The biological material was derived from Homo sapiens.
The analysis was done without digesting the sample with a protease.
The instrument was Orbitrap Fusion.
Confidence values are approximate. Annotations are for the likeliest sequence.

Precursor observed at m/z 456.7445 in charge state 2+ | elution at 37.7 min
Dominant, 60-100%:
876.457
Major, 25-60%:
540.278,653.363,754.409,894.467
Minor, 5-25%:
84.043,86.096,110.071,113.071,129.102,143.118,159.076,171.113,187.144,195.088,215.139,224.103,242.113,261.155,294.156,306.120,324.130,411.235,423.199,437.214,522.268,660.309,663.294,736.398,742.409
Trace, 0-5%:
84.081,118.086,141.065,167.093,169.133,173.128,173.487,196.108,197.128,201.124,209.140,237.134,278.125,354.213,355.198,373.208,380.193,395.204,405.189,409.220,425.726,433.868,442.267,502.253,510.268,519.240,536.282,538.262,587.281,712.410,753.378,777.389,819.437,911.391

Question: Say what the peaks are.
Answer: {"84.043": "imm(E-H2O)", "86.096": "imm(L/I)", "110.071": "imm(H)", "118.086": "y1", "141.065": "b2-H2O", "159.076": "b2", "242.113": "b3-H2O", "294.156": "int(GHV)", "306.120": "int(EGH-H2O)", "324.130": "int(EGH)", "354.213": "y3", "355.198": "b4-H2O", "373.208": "b4", "411.235": "y4", "423.199": "int(EGHV)", "437.214": "int(IEGH)", "502.253": "b5", "522.268": "y5-H2O", "540.278": "y5", "653.363": "y6", "736.398": "y7-H2O", "754.409": "y7", "777.389": "b8-H2O"}

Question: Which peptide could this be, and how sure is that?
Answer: GTTIEGHVV
Estimated confidence: 0.99

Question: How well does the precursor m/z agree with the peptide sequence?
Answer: The calculated m/z comes out at 456.7429, for an error of +3.5 ppm.

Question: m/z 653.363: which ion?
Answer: Peak m/z 653.363 -> y6: the last 6 residues (IEGHVV), charge 1+.

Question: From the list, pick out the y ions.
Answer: y1, y3, y4, y5, y6 and y7.